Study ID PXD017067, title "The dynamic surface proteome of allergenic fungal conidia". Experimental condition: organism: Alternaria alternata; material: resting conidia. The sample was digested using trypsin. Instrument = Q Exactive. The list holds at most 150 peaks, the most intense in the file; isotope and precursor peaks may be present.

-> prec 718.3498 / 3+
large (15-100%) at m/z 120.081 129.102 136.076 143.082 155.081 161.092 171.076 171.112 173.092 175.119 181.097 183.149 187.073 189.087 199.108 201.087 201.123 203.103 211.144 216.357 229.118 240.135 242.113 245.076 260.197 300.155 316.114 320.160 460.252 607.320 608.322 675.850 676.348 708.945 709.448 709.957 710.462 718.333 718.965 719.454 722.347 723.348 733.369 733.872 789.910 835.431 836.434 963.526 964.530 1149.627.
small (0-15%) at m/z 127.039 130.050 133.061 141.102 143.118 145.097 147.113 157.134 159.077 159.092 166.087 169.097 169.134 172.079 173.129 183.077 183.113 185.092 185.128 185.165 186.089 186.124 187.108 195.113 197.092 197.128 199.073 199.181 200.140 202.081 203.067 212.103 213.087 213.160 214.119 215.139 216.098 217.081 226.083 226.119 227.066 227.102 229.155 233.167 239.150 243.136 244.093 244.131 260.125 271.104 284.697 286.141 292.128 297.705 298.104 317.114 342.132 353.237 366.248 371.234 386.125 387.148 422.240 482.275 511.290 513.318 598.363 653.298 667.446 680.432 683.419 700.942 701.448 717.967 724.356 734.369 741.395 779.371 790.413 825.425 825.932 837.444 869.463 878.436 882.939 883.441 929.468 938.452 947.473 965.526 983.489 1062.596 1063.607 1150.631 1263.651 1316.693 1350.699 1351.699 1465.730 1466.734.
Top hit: STAEDALDSNSVKLDFGLDR [0.99]
Theoretical neutral mass: 2152.0284 Da
Mass error: -0.4 ppm
Bond coverage: 15 of 19
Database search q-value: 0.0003
Residues whose order the peaks leave open: S1-T2, S9-N10, G17-D19
Fragment assignments:
175.119 y1
460.252 y4
607.320 y5
722.347 y6
835.431 y7
963.526 y8
1062.596 y9
1149.627 y10
1350.699 y12
675.850 y12 2+
1465.730 y13
733.369 y13 2+
789.910 y14 2+
825.425 y15 2+
882.939 y16 2+
189.087 b2
260.125 b3
938.452 y17-H2O 2+
171.076 b2-H2O
242.113 b3-H2O
161.092 a2
286.141 internal GLD
298.104 internal AED-H2O
300.155 internal DAL
316.114 internal AED
120.081 immonium F
172.079 b2-H2O isotope
317.114 internal AED isotope
608.322 y5 isotope
676.348 y12 2+ isotope
723.348 y6 isotope
724.356 y6 2nd isotope
733.872 y13 2+ isotope
734.369 y13 2+ 2nd isotope
790.413 y14 2+ isotope
825.932 y15 2+ isotope
836.434 y7 isotope
837.444 y7 2nd isotope
883.441 y16 2+ isotope
964.530 y8 isotope
965.526 y8 2nd isotope
1063.607 y9 isotope
1150.631 y10 isotope
1351.699 y12 isotope
1466.734 y13 isotope